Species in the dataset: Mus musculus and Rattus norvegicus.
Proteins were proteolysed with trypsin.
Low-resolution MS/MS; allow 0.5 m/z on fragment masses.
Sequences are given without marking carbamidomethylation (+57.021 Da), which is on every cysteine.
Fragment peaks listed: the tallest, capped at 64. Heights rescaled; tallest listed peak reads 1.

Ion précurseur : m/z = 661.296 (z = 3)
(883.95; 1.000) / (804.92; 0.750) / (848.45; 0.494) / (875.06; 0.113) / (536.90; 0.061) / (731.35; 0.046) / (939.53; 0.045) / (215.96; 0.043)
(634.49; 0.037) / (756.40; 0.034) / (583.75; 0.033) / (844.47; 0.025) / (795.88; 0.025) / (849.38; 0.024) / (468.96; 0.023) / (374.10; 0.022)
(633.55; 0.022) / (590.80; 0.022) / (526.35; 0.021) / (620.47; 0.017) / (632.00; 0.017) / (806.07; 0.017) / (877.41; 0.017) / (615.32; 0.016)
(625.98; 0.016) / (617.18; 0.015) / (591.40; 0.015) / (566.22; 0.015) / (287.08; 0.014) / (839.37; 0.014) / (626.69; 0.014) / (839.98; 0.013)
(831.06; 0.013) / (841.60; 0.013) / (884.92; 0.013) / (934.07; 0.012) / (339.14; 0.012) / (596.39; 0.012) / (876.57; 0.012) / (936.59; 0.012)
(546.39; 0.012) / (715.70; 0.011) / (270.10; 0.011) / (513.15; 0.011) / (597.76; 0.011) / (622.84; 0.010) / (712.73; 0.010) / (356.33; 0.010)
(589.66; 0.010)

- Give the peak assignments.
  468.96 is y7²⁺; 526.35 is y8²⁺ +D; 590.80 is y9²⁺ +E; 756.40 is y12²⁺ +SED; 804.92 is y13²⁺ +P; 848.45 is y14²⁺ +S; 883.95 is y15²⁺ +A; 215.96 is b2 +SQ; 374.10 is b4 +AS; 795.88 is y13-H2O²⁺; 875.06 is y15-H2O²⁺

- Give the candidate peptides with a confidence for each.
  SQASPSEDEDTFELRDR
Confidence: 99%

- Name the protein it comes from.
  BTB/POZ domain-containing adapter for CUL3-mediated RhoA degradation protein 2 (Tnfaip1, O70479, Mus musculus), residues 275 to 291; the same sequence is also encoded elsewhere (other genes: 1).

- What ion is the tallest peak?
  What appears at m/z 883.95 is y15²⁺, namely the last 15 residues (ASPSEDEDTFELRDR), charge 2+.

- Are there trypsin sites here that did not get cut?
  1 found, after R15.